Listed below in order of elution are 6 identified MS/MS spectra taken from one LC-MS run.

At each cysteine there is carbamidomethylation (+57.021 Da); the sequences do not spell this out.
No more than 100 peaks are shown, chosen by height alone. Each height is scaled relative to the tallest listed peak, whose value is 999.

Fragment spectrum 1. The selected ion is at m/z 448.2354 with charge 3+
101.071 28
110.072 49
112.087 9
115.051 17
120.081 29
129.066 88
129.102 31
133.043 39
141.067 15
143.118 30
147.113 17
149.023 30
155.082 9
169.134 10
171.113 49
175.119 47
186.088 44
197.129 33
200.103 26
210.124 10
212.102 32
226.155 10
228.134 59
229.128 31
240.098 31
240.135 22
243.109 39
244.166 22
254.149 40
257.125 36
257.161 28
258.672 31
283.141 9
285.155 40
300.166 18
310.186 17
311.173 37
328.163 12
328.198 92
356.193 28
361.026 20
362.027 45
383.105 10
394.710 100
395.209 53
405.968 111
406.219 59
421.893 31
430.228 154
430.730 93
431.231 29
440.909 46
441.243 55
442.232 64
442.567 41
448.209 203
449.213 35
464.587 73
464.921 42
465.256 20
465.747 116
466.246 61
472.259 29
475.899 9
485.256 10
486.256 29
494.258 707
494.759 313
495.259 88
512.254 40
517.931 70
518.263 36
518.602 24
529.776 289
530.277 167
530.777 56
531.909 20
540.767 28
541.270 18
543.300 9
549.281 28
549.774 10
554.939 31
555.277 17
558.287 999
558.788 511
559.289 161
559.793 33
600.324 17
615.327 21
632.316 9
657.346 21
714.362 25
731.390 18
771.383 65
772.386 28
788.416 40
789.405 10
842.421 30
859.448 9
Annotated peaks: 175.119 is y1 +R; 731.390 is y8; 788.416 is y9 +G; 394.710 is y9^2; 859.448 is y10 +A; 430.228 is y10^2; 465.747 is y11^2 +A; 494.258 is y12^2 +G; 529.776 is y13^2 +A; 558.287 is y14^2 +G; 115.051 is b2 +GG; 228.134 is b3 +L; 285.155 is b4 +G; 356.193 is b5 +A; 472.259 is y4-NH3; 543.300 is y5-NH3; 600.324 is y6-NH3; 657.346 is y7-NH3; 714.362 is y8-NH3; 771.383 is y9-NH3; 842.421 is y10-NH3; 485.256 is y12-H2O^2; 549.281 is y14-H2O^2; 549.774 is y14-NH3^2; 210.124 is b3-H2O; 257.161 is a4; 328.198 is a5; 442.232 is precursor-H2O^3; 101.071 is internal GA-CO; 129.066 is internal GA; 143.118 is internal GL-CO; 171.113 is internal GL; 186.088 is internal GAG; 200.103 is internal AGA; 243.109 is internal AGGG; 257.125 is internal GAGA; 112.087 is immonium R-NH3; 395.209 is y9^2 iso1; 430.730 is y10^2 iso1; 431.231 is y10^2 iso2; 442.567 is precursor-H2O^3 iso1; 466.246 is y11^2 iso1; 494.759 is y12^2 iso1; 495.259 is y12^2 iso2; 530.277 is y13^2 iso1; 530.777 is y13^2 iso2; 558.788 is y14^2 iso1; 559.289 is y14^2 iso2; 559.793 is y14^2 iso3; 772.386 is y9-NH3 iso1
Plausible peptides:
#1 GGLGAGAAGGGGAGRTR: near certain

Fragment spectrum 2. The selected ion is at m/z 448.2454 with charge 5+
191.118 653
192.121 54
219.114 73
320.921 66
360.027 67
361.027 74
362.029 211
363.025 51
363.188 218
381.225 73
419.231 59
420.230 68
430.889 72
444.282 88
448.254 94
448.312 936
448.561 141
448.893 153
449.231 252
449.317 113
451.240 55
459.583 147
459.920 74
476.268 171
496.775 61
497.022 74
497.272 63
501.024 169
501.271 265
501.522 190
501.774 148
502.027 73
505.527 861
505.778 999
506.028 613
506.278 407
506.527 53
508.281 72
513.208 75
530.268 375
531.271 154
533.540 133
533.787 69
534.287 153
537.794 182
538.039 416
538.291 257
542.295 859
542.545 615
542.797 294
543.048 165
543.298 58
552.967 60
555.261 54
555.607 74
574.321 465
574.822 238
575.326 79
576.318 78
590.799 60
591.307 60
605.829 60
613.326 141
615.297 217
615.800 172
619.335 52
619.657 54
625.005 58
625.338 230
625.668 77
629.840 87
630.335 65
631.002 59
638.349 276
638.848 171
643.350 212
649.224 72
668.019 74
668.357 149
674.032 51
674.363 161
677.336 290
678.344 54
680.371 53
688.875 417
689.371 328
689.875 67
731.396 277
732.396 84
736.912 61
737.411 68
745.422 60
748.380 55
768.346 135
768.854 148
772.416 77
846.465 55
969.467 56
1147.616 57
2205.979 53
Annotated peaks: 363.188 is y3 +SEK; 613.326 is y5 +HI; 1147.616 is y9; 574.321 is y9^2; 638.349 is y10^2 +Q; 688.875 is y11^2 +T; 459.583 is y11^3; 745.422 is y12^2 +L; 497.272 is y12^3; 219.114 is b2 +AF; 476.268 is b4 +TR; 748.380 is b7 +GSQ; 542.295 is b14^3; 629.840 is y10-NH3^2; 680.371 is y11-NH3^2; 736.912 is y12-NH3^2; 191.118 is a2; 192.121 is a2 iso1; 459.920 is y11^3 iso1; 574.822 is y9^2 iso1; 575.326 is y9^2 iso2; 638.848 is y10^2 iso1; 689.371 is y11^2 iso1; 689.875 is y11^2 iso2; 737.411 is y12-NH3^2 iso1
Plausible peptides:
#1 AFTRGSQLTQHQRIHISEK: near certain

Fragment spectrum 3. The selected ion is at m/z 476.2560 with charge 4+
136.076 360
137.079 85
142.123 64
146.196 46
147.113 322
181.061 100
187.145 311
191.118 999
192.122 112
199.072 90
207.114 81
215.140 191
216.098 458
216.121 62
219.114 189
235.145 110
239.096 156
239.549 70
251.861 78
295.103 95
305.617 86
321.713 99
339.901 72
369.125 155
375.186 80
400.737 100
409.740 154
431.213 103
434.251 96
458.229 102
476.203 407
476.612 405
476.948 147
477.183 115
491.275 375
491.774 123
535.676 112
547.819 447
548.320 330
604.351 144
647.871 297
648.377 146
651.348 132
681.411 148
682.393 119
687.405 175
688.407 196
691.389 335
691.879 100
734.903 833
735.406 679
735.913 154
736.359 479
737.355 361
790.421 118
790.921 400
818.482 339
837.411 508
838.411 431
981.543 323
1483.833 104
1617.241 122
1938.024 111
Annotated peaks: 147.113 is y1 +K; 681.411 is y5; 818.482 is y6 +H; 409.740 is y6^2; 981.543 is y7 +Y; 491.275 is y7^2; 547.819 is y8^2 +I; 604.351 is y9^2 +L; 647.871 is y10^2 +S; 691.389 is y11^2 +S; 734.903 is y12^2 +S; 219.114 is b2 +AF; 682.393 is y11-H2O^2; 790.421 is y13-NH3^2; 191.118 is a2; 216.098 is internal SQ; 375.186 is internal SSSL; 136.076 is immonium Y; 137.079 is immonium Y iso1; 192.122 is a2 iso1; 491.774 is y7^2 iso1; 548.320 is y8^2 iso1; 648.377 is y10^2 iso1; 735.406 is y12^2 iso1; 735.913 is y12^2 iso2
Plausible peptides:
#1 AFSQSSSLIYHQRIHK: near certain

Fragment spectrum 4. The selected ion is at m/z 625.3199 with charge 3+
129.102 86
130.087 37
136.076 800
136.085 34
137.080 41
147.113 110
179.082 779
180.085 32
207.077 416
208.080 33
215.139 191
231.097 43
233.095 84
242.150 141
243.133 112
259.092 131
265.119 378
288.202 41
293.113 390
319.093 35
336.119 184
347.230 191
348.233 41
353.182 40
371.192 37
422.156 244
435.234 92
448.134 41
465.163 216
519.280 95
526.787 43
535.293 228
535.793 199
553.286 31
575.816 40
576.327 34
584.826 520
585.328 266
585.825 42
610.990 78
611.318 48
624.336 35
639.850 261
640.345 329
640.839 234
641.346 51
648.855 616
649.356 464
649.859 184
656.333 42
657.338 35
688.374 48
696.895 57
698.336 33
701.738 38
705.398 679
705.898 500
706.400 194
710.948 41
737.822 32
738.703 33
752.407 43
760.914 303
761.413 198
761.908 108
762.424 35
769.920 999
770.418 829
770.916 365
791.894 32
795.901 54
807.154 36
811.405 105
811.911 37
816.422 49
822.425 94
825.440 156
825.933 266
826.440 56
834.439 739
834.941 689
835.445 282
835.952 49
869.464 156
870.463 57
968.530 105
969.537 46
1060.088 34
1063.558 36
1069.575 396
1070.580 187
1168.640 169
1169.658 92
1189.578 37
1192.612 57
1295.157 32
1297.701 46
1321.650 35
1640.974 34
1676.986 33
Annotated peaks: 147.113 is y1 +K; 347.230 is y3 +SL; 519.280 is y5 +GD; 656.333 is y6 +H; 869.464 is y8 +GR; 435.234 is y8^2; 968.530 is y9 +V; 1069.575 is y10 +T; 535.293 is y10^2; 1168.640 is y11 +V; 584.826 is y11^2; 648.855 is y12^2 +Q; 705.398 is y13^2 +L; 769.920 is y14^2 +E; 834.439 is y15^2 +E; 207.077 is b1 +[+43.0058]-Y; 336.119 is b2 +E; 465.163 is b3 +E; 129.102 is y1-H2O; 130.087 is y1-NH3; 575.816 is y11-H2O^2; 639.850 is y12-H2O^2; 640.345 is y12-NH3^2; 760.914 is y14-H2O^2; 825.440 is y15-H2O^2; 825.933 is y15-NH3^2; 698.336 is b12-NH3^2; 179.082 is a1; 215.139 is internal EL-CO; 231.097 is internal EE-CO; 242.150 is internal LQ; 243.133 is internal EL; 259.092 is internal EE; 353.182 is internal ELQ-H2O; 371.192 is internal ELQ; 136.076 is immonium Y; 137.080 is immonium Y iso1; 180.085 is a1 iso1; 208.080 is b1 iso1; 348.233 is y3 iso1; 535.793 is y10^2 iso1; 585.328 is y11^2 iso1; 585.825 is y11^2 iso2; 649.356 is y12^2 iso1; 649.859 is y12^2 iso2; 657.338 is y6 iso1; 705.898 is y13^2 iso1; 706.400 is y13^2 iso2; 761.413 is y14-H2O^2 iso1; 761.908 is y14-H2O^2 iso2; 770.418 is y14^2 iso1; 770.916 is y14^2 iso2; 826.440 is y15-NH3^2 iso1; 834.941 is y15^2 iso1; 835.445 is y15^2 iso2; 835.952 is y15^2 iso3; 870.463 is y8 iso1; 969.537 is y9 iso1; 1070.580 is y10 iso1
Plausible peptides:
#1 [+43.0058]-YEELQVTVGRHGDSLK: near certain

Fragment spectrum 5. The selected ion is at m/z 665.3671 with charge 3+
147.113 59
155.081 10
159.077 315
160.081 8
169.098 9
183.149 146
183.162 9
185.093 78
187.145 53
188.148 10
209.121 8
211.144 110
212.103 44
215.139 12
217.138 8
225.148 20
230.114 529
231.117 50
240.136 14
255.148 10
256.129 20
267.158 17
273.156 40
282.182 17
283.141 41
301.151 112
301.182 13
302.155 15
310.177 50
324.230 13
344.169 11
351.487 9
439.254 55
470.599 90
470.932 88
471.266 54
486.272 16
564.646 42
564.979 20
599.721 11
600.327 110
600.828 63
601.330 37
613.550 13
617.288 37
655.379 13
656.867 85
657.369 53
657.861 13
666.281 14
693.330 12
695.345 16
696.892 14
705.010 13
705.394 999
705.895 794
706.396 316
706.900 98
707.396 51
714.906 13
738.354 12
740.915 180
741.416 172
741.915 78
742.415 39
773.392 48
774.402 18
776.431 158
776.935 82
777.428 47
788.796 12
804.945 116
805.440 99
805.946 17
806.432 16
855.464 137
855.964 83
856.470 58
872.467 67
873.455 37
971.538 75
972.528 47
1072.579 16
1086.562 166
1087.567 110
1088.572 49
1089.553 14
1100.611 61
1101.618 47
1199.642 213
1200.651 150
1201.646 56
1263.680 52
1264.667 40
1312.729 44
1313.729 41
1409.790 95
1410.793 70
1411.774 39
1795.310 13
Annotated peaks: 147.113 is y1 +K; 310.177 is y2 +Y; 617.288 is y5 +SGY; 773.392 is y6 +R; 872.467 is y7 +V; 971.538 is y8 +V; 486.272 is y8^2; 1086.562 is y9 +D; 1199.642 is y10 +I; 600.327 is y10^2; 1312.729 is y11 +I; 656.867 is y11^2; 1409.790 is y12 +P; 705.394 is y12^2; 740.915 is y13^2 +A; 776.431 is y14^2 +A; 804.945 is y15^2 +G; 855.464 is y16^2 +T; 696.892 is y12-NH3^2; 185.093 is b3-NH3^2; 159.077 is internal TG; 169.098 is internal AP; 183.149 is internal PI-CO; 211.144 is internal PI; 212.103 is internal TGA-H2O; 230.114 is internal TGA; 240.136 is internal AAP; 282.182 is internal API; 301.151 is internal TGAA; 324.230 is internal PII; 439.254 is internal PIID; 160.081 is internal TG iso1; 231.117 is internal TGA iso1; 302.155 is internal TGAA iso1; 600.828 is y10^2 iso1; 601.330 is y10^2 iso2; 657.369 is y11^2 iso1; 705.895 is y12^2 iso1; 706.396 is y12^2 iso2; 706.900 is y12^2 iso3; 741.416 is y13^2 iso1; 741.915 is y13^2 iso2; 742.415 is y13^2 iso3; 774.402 is y6 iso1; 776.935 is y14^2 iso1; 805.440 is y15^2 iso1; 805.946 is y15^2 iso2; 855.964 is y16^2 iso1; 856.470 is y16^2 iso2; 1087.567 is y9 iso1; 1088.572 is y9 iso2; 1200.651 is y10 iso1; 1201.646 is y10 iso2; 1313.729 is y11 iso1; 1410.793 is y12 iso1
Plausible peptides:
#1 [+42.0106]-NKTGAAPIIDVVRSGYYK: very likely

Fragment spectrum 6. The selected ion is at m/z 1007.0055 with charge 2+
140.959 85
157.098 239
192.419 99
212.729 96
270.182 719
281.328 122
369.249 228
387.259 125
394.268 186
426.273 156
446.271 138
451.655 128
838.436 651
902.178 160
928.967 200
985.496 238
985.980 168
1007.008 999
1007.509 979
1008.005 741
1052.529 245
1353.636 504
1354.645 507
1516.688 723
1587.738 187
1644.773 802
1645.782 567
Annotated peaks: 838.436 is y7; 1052.529 is y9 +VD; 1353.636 is y12 +DAD; 1516.688 is y13 +Y; 1587.738 is y14 +A; 1644.773 is y15 +G; 928.967 is y17^2 +LV; 157.098 is b1 +[+43.0058]-L; 270.182 is b2 +L; 369.249 is b3 +V; 426.273 is b4 +G; 1007.008 is precursor^2; 1007.509 is precursor^2 iso1; 1008.005 is precursor^2 iso2; 1354.645 is y12 iso1; 1645.782 is y15 iso1
Plausible peptides:
#1 [+43.0058]-LLVGAYDADVDIRDYSGK: very likely

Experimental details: Sample organism: Homo sapiens. Conditions of this sample: strain: U2OS; extract: His10-SUMO-2 conjugate purification (denaturing). enzyme=trypsin. These are HCD spectra.